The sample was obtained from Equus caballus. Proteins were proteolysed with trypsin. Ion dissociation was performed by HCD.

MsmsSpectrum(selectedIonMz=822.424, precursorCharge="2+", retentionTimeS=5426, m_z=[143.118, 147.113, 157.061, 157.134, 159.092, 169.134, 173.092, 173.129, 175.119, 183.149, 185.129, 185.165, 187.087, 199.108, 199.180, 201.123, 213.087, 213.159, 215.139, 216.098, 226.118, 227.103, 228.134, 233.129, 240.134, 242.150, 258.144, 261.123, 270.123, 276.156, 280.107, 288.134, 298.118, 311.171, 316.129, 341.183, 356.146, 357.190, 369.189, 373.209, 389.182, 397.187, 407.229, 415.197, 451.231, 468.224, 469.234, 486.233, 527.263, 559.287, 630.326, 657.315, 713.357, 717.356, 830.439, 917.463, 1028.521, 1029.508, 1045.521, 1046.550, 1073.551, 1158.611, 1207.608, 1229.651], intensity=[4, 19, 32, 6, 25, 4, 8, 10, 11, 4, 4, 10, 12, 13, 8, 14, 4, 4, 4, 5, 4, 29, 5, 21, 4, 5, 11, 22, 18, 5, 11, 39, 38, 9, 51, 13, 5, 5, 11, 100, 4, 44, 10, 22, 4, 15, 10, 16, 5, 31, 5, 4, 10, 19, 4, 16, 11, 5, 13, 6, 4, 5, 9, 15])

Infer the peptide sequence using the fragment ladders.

Precursor record: m/z 822.424 | charge 2+ | neutral mass 1642.833 Da.

y ladder (C-terminus first), start = water + proton (19.018):
y1 147.113: +128.095 = K
y2 276.156: +129.043 = E
y3 373.209: +97.053 = P
y4 559.287: +186.078 = W
y5 630.326: +71.039 = A
y6 717.356: +87.030 = S
y7 830.439: +113.083 = L/I
y8 917.463: +87.024 = S
y9 1045.521: +128.058 = Q
y10 1158.611: +113.090 = L/I
y11 1229.651: +71.040 = A
Between the last y ion and the whole peptide (MH+): 414.19 = an unresolved gap

Starting from a proton (1.007), the b series reads from the N-terminus:
b2 316.129: +315.122 = maybe E + W; order not shown
b3 415.197: +99.068 = V
b4 486.233: +71.036 = A

The steps fix {315.122}VALQSLSAWPEK, where a mass stands for residues that they leave open. L is written for L/I.

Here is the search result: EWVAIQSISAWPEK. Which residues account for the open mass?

315.122: EW, 315.122 by calculation
Calculated mass 1642.836 Da; observed 1642.833 Da.

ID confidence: confident
Peak labels:
y1: 147.113
internal AI-CO: 157.134
imm. W: 159.092
internal SI-CO: 173.129
internal AI: 185.129
internal PE-CO: 199.108
internal SI: 201.123
internal QS: 216.098
internal PE: 227.103
internal IQ: 242.150
y2-H2O: 258.144
y2: 276.156
a2: 288.134
b2-H2O: 298.118
b2: 316.129
internal WVA: 357.190
y3: 373.209
b3-H2O: 397.187
b3: 415.197
b4-H2O: 468.224
b4: 486.233
y4: 559.287
y5: 630.326
y6: 717.356
y7: 830.439
y8: 917.463
y9: 1045.521
y10: 1158.611
y11: 1229.651